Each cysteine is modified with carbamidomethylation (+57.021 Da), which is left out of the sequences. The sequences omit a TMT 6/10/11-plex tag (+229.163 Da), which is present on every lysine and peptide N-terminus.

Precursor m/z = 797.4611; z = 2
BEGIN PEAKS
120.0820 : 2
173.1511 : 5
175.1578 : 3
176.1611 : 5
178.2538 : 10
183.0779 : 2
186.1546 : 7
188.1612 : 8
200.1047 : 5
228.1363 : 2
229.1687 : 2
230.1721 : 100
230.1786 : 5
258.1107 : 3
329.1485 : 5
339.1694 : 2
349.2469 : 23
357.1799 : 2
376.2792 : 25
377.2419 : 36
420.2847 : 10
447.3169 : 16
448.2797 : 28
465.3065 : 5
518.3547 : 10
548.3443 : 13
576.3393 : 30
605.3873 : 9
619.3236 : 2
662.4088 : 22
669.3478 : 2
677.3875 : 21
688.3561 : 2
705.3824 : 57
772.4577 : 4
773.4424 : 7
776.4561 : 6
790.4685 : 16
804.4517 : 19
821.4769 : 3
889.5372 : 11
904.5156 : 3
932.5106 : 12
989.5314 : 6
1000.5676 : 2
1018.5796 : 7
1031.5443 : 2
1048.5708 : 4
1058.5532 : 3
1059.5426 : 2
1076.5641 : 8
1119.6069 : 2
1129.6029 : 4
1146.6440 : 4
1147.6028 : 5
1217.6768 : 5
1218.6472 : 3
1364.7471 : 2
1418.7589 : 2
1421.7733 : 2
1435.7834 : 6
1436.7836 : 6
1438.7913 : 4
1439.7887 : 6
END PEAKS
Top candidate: FAQEVQGSAAK (99%)
Mods: only the fixed ones
Intensity explained: 86%
Species: Desulfitobacterium hafniense
Order taken from the database: none
Interpreted peaks: F immonium at 120.0820, int(AQ) at 200.1047, int(VQ) at 228.1363, cleaved tag at 230.1721, int(QE) at 258.1107, int(AQE) at 329.1485, int(QEV-H2O) at 339.1694, a1 at 349.2469, int(QEV) at 357.1799, y1 at 376.2792, b1 at 377.2419, a2 at 420.2847, y2 at 447.3169, b2 at 448.2797, y3 at 518.3547, a3 at 548.3443, b3 at 576.3393, y4 at 605.3873, y5 at 662.4088, a4 at 677.3875, b4-NH3 at 688.3561, b4 at 705.3824, y6-H2O at 772.4577, y6-NH3 at 773.4424, a5 at 776.4561, y6 at 790.4685, b5 at 804.4517, y7 at 889.5372, a6 at 904.5156, b6 at 932.5106, b7 at 989.5314, y8-H2O at 1000.5676, y8 at 1018.5796, a8 at 1048.5708, b8-H2O at 1058.5532, b8-NH3 at 1059.5426, b8 at 1076.5641, a9 at 1119.6069, b9-H2O at 1129.6029, y9 at 1146.6440, b9 at 1147.6028, y10 at 1217.6768, b10 at 1218.6472

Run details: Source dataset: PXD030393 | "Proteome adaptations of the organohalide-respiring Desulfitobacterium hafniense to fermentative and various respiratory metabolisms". The sample was obtained from Desulfitobacterium hafniense DCB-2. The digesting enzyme was trypsin. Recorded with HCD fragmentation (instrument: Orbitrap Fusion Lumos).